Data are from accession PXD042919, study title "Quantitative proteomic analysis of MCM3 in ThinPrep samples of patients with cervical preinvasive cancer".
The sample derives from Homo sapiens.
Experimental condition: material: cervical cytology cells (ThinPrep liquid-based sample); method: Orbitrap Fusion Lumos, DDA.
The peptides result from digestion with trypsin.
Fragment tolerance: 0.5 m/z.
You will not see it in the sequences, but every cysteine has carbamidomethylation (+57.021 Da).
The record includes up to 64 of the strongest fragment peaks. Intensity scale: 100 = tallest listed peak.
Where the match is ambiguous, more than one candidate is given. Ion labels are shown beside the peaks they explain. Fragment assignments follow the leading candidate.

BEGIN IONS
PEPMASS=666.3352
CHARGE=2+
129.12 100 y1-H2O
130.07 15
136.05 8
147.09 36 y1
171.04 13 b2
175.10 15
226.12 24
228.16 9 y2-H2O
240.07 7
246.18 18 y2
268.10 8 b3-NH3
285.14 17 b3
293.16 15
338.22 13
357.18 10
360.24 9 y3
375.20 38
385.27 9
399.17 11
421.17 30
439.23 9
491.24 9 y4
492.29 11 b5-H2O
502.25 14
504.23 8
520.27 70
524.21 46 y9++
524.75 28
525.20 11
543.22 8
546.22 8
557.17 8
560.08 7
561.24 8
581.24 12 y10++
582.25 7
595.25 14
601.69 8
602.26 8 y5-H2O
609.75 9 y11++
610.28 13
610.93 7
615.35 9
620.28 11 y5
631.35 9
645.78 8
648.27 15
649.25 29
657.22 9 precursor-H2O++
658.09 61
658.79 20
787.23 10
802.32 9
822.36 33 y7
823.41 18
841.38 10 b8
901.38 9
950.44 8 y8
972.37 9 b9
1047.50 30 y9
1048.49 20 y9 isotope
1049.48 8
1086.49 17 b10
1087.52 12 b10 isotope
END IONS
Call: LGNPKSDEMNVK
Certainty: confident
PTMs: none
Elemental formula: C55H94N16O20S
Calculated monoisotopic mass: 1330.6551 Da
Matched intensity: 42%
Bond coverage: 10 of 11
Source protein: Myosin light polypeptide 6 (MYL6, P60660)
Species: Homo sapiens
Measured neutral mass: 1330.656 Da
Residues whose order the peaks leave open: S6-D7